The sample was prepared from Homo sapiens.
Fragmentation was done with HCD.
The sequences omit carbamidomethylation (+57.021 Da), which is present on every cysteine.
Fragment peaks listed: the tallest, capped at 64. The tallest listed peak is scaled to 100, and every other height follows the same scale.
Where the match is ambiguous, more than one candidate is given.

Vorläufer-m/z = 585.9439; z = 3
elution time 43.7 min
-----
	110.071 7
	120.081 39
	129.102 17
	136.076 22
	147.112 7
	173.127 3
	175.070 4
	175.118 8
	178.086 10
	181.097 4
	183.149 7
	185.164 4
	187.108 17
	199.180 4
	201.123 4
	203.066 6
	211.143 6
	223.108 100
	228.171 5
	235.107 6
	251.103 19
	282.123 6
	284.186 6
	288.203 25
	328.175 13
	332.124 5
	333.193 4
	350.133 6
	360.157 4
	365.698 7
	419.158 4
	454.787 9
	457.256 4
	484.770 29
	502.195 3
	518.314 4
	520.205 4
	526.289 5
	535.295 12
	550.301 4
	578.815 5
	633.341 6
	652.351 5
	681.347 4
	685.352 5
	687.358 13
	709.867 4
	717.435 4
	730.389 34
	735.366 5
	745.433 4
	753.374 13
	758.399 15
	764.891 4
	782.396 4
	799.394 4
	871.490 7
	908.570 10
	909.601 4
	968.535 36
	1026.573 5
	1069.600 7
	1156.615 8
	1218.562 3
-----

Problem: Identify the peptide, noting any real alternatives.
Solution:
* SYSDFSTPLAHFDLR 90%

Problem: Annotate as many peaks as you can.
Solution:
mz,ion
110.071,imm(H)
120.081,imm(F)
136.076,imm(Y)
175.070,int(SD-CO)
175.118,y1
183.149,int(PL-CO)
203.066,int(SD)
211.143,int(PL)
223.108,a2
235.107,int(FS)
251.103,b2
288.203,y2
484.770,y8(2+)
526.289,y9-H2O(2+)
535.295,y9(2+)
550.301,y4
578.815,y10(2+)
652.351,y11(2+)
687.358,y5
709.867,y12(2+)
753.374,y13(2+)
758.399,y6
871.490,y7
968.535,y8
1156.615,y10

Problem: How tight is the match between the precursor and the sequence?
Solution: The calculated m/z is 585.9494, so the error is -9.4 ppm.

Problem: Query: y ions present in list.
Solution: y1, y2, y4, y5, y6, y7, y8, y9, y10, y11, y12 and y13.

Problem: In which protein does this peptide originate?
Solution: Thyroglobulin (TG, P01266), residues 882 to 896.

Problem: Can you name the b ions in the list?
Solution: b2.